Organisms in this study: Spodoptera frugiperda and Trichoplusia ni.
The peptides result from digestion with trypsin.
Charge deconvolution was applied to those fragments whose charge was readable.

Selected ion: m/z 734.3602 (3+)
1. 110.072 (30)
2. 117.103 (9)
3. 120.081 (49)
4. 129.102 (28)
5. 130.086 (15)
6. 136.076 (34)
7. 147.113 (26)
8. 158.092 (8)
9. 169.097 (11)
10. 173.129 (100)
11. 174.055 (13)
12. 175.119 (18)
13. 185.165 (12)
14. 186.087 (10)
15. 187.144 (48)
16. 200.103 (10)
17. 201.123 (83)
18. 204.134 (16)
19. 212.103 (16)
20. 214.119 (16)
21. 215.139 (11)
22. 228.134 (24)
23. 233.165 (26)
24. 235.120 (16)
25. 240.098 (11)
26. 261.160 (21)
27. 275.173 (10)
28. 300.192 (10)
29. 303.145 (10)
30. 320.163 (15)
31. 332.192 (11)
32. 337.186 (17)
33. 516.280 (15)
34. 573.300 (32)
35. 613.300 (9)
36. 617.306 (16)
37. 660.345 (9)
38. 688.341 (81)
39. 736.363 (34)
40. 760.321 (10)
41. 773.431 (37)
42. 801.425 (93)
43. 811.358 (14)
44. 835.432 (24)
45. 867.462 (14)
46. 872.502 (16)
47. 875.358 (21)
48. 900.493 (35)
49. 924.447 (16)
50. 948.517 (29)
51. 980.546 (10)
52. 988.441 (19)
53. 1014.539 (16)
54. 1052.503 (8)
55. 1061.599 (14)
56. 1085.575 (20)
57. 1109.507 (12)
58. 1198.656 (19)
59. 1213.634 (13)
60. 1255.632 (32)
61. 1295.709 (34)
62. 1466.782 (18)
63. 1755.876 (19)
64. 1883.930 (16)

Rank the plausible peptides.
YRPAEAIVNAQIDM(ox)FEW(kyn)K
Confidence: very likely, 90%
Other candidates: -

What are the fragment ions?
120.081 imm F, 129.102 y_1-H2O, 130.086 y_1-NH3, 136.076 imm Y, 147.113 y_1, 169.097 y_2²⁺, 303.145 b_2-NH3, 320.163 y_2-NH3, 337.186 y_2, 613.300 y_4, 617.306 b_5, 660.345 a_6, 688.341 b_6, 773.431 a_7, 801.425 b_7, 811.358 y_6-CH4SO, 872.502 a_8, 875.358 y_6, 900.493 b_8, 924.447 y_7-CH4SO, 988.441 y_7, 1014.539 b_9, 1052.503 y_8-CH4SO, 1085.575 b_10, 1213.634 b_11

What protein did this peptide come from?
Carboxylic ester hydrolase (LOC118269160, A0A9R0E0B4, Spodoptera frugiperda), residues 281 to 298; the same sequence is also encoded elsewhere (other genes: 1).

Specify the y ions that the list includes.
y1, y2, y4, y6 and y7.

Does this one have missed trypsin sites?
The peptide contains none.